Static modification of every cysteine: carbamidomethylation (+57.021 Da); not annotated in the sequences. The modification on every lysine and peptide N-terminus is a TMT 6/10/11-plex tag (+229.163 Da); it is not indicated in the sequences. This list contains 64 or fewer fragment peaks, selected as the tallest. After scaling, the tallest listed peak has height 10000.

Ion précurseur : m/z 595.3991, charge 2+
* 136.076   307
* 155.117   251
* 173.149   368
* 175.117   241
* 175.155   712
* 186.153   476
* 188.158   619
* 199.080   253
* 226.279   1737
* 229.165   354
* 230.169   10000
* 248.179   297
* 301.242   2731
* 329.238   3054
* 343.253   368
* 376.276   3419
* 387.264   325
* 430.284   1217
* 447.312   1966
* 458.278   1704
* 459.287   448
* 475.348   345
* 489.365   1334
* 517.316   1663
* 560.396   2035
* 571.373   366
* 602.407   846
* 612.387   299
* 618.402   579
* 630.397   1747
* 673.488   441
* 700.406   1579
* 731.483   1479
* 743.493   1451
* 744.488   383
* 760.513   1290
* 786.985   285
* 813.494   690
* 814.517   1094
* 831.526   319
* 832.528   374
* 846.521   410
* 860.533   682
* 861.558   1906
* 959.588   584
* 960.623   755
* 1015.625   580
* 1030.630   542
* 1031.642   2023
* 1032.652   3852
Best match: VTSILAK 99%
Molecular formula: C49[13C]8H102N10[15N]2O14
Precursor error: -0.9 ppm
Share of listed intensity explained: 58%
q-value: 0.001
Protein match: Uveal autoantigen with coiled-coil domains and ankyrin repeats (UACA, Q9BZF9)
Position in protein: 50-56
Protein's organism: Homo sapiens
Measured neutral mass: 1188.784 Da
Residues the ladder does not order: none
Identified fragments:
* 136.076   307 ?
* 155.117   251 ?
* 173.149   368 ?
* 175.117   241 ?
* 175.155   712 ?
* 186.153   476 ?
* 188.158   619 ?
* 199.080   253 ?
* 226.279   1737 ?
* 229.165   354 ?
* 230.169   10000 tag ion
* 248.179   297 ?
* 301.242   2731 a1+
* 329.238   3054 b1+
* 343.253   368 ?
* 376.276   3419 y1+
* 387.264   325 ?
* 430.284   1217 b2+
* 447.312   1966 y2+
* 458.278   1704 ?
* 459.287   448 ?
* 475.348   345 ?
* 489.365   1334 ?
* 517.316   1663 b3+
* 560.396   2035 y3+
* 571.373   366 ?
* 602.407   846 a4+
* 612.387   299 b4-H2O+
* 618.402   579 ?
* 630.397   1747 b4+
* 673.488   441 y4+
* 700.406   1579 ?
* 731.483   1479 ?
* 743.493   1451 b5+
* 744.488   383 ?
* 760.513   1290 y5+
* 786.985   285 ?
* 813.494   690 ?
* 814.517   1094 b6+
* 831.526   319 ?
* 832.528   374 ?
* 846.521   410 ?
* 860.533   682 ?
* 861.558   1906 y6+
* 959.588   584 ?
* 960.623   755 ?
* 1015.625   580 ?
* 1030.630   542 ?
* 1031.642   2023 ?
* 1032.652   3852 ?

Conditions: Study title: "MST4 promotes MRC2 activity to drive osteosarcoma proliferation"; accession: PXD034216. The material is from Homo sapiens. Recorded for this sample: strain: SaOS-2; material: osteosarcoma cells; tmt mix: MST4 overexpression and empty vector control, three replicates each. Protein digestion was performed with trypsin. Acquisition details: instrument Orbitrap Fusion, fragmentation HCD.